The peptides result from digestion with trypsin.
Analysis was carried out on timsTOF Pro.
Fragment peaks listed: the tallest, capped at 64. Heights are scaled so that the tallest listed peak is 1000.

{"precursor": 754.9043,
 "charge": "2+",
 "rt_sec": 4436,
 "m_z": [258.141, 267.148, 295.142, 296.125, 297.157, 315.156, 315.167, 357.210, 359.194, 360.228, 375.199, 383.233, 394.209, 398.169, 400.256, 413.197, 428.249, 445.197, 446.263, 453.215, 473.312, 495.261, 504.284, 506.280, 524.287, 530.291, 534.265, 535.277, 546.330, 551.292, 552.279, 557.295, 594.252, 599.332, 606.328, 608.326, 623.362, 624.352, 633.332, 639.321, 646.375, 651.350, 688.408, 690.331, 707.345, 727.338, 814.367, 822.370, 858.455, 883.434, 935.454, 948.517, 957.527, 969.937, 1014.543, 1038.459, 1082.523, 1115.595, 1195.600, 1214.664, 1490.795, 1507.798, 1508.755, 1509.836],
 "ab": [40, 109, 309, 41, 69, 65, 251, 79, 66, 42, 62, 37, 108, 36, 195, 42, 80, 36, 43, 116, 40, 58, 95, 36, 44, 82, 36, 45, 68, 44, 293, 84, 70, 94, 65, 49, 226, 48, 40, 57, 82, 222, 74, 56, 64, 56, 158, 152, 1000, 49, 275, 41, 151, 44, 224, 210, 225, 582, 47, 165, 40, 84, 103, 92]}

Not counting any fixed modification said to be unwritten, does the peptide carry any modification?
None to report.

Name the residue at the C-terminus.
Lysine (K).

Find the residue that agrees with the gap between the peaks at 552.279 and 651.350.
The gap comes to 99.071. The residue that fits is valine (V), residue mass 99.068.

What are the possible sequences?
* FFVTGVPDTVLGEK	very high

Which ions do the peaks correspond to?
* 258.141 = y2-H2O
* 267.148 = a2
* 295.142 = b2
* 315.167 = y3-H2O
* 394.209 = b3
* 428.249 = y4-H2O
* 446.263 = y4
* 495.261 = b4
* 524.287 = a5
* 534.265 = b5-H2O
* 552.279 = b5
* 633.332 = b6-H2O
* 646.375 = y6
* 651.350 = b6
* 858.455 = y8
* 957.527 = y9
* 1014.543 = y10
* 1115.595 = y11
* 1214.664 = y12
Another precursor seems to contribute: LSNIFIDLGC(cam)ETK (2+, m/z 755.38): y5 594.252, y7 822.370, y8 935.454, y9 1082.523, y10 1195.600